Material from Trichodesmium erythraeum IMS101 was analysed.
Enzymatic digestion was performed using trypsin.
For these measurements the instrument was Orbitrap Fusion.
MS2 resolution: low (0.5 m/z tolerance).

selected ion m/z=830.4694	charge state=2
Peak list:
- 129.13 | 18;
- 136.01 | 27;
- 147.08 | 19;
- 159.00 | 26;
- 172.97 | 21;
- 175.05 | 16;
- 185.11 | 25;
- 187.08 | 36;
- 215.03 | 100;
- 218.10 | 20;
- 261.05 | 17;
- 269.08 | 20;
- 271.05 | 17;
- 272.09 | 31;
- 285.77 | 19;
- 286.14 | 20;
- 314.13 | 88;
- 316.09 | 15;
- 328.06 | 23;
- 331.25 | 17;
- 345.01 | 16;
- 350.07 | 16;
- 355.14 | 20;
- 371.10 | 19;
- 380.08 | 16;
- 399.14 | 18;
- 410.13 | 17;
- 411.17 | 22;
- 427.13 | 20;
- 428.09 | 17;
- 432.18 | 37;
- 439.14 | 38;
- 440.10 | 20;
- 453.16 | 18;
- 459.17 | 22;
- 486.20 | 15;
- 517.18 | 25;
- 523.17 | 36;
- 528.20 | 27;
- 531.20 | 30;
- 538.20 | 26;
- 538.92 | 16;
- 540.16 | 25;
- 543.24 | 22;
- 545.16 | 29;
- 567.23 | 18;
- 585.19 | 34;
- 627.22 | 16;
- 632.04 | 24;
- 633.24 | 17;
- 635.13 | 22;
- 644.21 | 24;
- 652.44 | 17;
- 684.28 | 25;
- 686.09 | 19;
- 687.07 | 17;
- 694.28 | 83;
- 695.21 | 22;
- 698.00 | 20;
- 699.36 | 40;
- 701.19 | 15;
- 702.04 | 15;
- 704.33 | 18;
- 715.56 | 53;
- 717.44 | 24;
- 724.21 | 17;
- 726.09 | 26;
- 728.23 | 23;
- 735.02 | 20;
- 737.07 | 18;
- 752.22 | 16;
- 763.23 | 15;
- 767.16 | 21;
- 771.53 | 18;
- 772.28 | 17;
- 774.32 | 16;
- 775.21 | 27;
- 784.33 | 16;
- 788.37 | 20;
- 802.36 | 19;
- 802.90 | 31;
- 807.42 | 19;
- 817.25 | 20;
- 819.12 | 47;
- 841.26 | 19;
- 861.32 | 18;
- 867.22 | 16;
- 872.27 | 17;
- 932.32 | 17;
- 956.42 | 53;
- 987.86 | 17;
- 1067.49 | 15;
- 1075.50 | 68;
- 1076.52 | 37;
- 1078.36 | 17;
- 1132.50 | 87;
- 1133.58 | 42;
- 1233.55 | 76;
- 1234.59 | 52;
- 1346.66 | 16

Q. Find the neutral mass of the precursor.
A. Computed: 1658.924 Da. Method: (m/z − 1.00728) × 2.

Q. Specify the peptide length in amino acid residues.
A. Residues: 16.

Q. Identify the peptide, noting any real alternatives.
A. VDVITGPGNIYVTLAK
Estimated confidence: high, 99%
Competing matches: nothing close

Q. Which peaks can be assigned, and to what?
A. Imm-Y 136.01 | y1 147.08 | a2 187.08 | b2 215.03 | y2 218.10 | a3 286.14 | b3 314.13 | y3 331.25 | a4 399.14 | b4 427.13 | y4 432.18 | b5 528.20 | y5 531.20 | y10++ 538.20 | b6-H2O 567.23 | b6 585.19 | y6 694.28 | y6 iso1 695.21 | y7 807.42 | y10 1075.50 | y10 iso1 1076.52 | y11 1132.50 | y11 iso1 1133.58 | y12 1233.55 | y12 iso1 1234.59 | y13 1346.66

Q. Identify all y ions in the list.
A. y1, y2, y3, y4, y5, y6, y7, y10, y11, y12 and y13.